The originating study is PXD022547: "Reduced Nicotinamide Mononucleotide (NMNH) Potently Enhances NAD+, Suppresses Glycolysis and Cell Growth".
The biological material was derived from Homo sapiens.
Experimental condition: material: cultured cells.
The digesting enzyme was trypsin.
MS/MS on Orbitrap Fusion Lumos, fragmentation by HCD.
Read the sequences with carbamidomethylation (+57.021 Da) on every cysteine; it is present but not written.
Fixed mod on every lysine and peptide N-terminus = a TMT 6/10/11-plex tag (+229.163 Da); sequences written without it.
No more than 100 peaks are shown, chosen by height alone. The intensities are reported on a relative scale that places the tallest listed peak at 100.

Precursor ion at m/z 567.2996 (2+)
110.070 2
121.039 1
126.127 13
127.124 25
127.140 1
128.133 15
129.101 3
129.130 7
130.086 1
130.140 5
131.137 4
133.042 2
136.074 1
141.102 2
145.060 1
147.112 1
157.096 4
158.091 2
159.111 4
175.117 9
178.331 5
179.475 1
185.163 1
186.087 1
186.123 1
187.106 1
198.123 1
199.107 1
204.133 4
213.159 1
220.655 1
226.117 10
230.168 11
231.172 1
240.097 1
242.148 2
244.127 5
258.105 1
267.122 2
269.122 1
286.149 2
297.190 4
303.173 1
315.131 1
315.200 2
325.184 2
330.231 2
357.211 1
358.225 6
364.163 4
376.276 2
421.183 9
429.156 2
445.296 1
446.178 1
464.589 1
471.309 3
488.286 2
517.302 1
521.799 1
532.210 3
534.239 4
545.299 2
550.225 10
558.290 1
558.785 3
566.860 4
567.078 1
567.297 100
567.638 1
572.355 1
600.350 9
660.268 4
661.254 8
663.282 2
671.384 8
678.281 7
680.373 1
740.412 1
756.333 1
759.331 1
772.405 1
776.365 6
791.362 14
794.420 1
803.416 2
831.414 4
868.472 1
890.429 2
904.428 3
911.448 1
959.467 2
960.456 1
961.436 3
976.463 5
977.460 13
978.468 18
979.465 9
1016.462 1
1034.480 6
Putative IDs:
1. QLEACQR, probability 99%
Matched intensity: 54%
Bond coverage: 6 of 6
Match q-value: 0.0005
Measured neutral mass: 1132.585 Da
Peak labels: 567.297 [parent++], 127.124 [reporter], 128.133 [reporter], 126.127 [reporter], 230.168 [whole tag], 600.350 [b3+], 175.117 [y1+], 671.384 [b4+], 129.130 [reporter], 358.225 [b1+], 776.365 [y6+], 130.140 [reporter], 534.239 [y4+], 831.414 [b5+], 131.137 [reporter], 471.309 [b2+], 558.785 [parent-NH3++], 158.091 [y1-NH3+], 663.282 [y5+], 330.231 [a1+], 803.416 [a5+], 959.467 [b6+], 133.042 [immonium C(cam)], 286.149 [y2-NH3+], 303.173 [y2+], 759.331 [y6-NH3+], 572.355 [a3+], 558.290 [parent-H2O++], 446.178 [y3-NH3+], 231.172 [whole tag M+1]